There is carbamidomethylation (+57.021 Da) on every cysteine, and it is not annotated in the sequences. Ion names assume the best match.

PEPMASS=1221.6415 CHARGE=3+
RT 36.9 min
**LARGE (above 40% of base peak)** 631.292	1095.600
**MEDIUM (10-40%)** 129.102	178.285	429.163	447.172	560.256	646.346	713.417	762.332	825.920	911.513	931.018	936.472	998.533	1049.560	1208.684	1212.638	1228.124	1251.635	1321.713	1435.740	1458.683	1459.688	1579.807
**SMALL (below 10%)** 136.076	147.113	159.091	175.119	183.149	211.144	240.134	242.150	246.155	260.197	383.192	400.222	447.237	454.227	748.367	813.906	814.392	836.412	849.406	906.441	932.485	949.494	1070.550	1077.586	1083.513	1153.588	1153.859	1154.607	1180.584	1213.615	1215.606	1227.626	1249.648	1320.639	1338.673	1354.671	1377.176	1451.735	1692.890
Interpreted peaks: nothing assigned
Top hit: unidentified
Measured neutral mass: 3661.903 Da

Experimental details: The sample is from Mus musculus. Sample conditions: material: chromatoid body from testis; genotype: Smg6 germ-cell conditional knockout (Ngn3-Cre); extract: DDX4 immunoprecipitation (chromatoid body isolation). Cleavage enzyme: trypsin. Tandem mass spectra were obtained on LTQ Orbitrap Elite by means of HCD fragmentation.